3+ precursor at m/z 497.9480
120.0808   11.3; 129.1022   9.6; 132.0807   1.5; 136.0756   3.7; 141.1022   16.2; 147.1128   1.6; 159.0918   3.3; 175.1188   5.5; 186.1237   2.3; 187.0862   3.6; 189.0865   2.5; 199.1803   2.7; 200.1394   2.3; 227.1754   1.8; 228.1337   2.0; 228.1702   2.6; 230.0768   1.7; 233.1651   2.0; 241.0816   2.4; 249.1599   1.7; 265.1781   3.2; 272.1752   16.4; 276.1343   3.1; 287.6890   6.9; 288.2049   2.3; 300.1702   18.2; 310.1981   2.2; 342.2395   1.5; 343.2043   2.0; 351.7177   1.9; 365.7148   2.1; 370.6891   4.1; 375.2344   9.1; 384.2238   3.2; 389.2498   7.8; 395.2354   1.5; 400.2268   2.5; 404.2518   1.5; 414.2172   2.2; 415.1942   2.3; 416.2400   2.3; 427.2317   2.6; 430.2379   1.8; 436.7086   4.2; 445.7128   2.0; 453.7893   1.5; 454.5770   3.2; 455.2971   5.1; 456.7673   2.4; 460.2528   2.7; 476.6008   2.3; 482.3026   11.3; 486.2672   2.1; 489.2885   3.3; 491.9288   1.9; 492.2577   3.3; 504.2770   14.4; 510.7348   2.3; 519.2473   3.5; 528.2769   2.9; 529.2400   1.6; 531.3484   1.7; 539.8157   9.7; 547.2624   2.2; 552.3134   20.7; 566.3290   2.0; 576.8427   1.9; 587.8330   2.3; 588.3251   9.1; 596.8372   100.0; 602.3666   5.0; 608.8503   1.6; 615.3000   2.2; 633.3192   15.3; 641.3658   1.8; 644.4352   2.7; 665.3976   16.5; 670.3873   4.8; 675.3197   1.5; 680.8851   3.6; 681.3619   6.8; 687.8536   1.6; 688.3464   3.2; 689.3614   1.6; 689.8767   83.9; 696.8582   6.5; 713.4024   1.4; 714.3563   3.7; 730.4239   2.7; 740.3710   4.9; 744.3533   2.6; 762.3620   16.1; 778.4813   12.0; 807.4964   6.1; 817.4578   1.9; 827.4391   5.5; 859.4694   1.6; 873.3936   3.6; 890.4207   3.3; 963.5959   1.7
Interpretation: IWNDGKILYTLR (99%)
PTMs: none
Calculated mass: 1490.8245 Da
Error: -1.6 ppm
Order not shown by the fragments: none
Fragment ions:
| m/z | ion |
|---|---|
| 136.0756 | immonium Y |
| 159.0918 | immonium W |
| 175.1188 | y1 |
| 186.1237 | y3-H2O²⁺ |
| 199.1803 | internal IL-CO |
| 227.1754 | internal IL |
| 230.0768 | internal ND |
| 272.1752 | a2 |
| 288.2049 | y2 |
| 300.1702 | b2 |
| 389.2498 | y3 |
| 414.2172 | b3 |
| 415.1942 | internal NDGK |
| 453.7893 | y7²⁺ |
| 460.2528 | y11³⁺ |
| 482.3026 | y8²⁺ |
| 529.2400 | b4 |
| 539.8157 | y9²⁺ |
| 552.3134 | y4 |
| 587.8330 | y10-H2O²⁺ |
| 588.3251 | y10-NH3²⁺ |
| 596.8372 | y10²⁺ |
| 665.3976 | y5 |
| 681.3619 | y11-NH3²⁺ |
| 689.8767 | y11²⁺ |
| 714.3563 | b6 |
| 778.4813 | y6 |
| 827.4391 | b7 |
| 963.5959 | y8 |

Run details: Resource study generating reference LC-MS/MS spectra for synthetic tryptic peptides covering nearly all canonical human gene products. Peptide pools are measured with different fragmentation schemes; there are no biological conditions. Conditions of this sample: run type: standard. These are HCD spectra. Origin: chemical peptide synthesis.